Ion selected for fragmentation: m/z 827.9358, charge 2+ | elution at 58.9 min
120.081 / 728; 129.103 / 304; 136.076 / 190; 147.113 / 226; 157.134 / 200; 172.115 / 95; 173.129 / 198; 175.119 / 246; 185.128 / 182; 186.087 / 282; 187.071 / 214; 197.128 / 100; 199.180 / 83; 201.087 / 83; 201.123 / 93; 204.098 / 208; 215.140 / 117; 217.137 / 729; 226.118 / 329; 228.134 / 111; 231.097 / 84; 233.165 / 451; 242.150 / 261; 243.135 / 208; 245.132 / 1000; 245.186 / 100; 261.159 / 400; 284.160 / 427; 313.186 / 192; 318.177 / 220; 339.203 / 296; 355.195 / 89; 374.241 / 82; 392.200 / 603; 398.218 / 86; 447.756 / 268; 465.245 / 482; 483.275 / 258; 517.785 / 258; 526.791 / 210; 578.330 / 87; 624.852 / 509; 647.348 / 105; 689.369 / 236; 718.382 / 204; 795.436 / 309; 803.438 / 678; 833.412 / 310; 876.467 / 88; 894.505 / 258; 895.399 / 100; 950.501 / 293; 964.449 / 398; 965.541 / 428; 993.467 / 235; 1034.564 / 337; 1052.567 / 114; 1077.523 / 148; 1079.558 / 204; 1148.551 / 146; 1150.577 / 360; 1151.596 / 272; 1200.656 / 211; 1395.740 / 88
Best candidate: MLFIAEFPQLFGNK (prob. 99%)
PTMs: none
Error: -1.1 ppm
Backbone bonds with an ion: 11 of 13
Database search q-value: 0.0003
Measured neutral mass: 1653.857 Da
What each peak is:
immonium F: 120.08
y1-H2O: 129.10
y1: 147.11
a2: 217.14
b2: 245.13
y2: 261.16
y3: 318.18
PQL internal: 339.20
LFI internal: 374.24
b3: 392.20
y4: 465.25
y5: 578.33
y6-NH3: 689.37
y7: 803.44
y8: 950.50
b9: 1077.52
y9: 1079.56
y10: 1150.58

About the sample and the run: The digestion used trypsin. Note that the instrument was Q Exactive.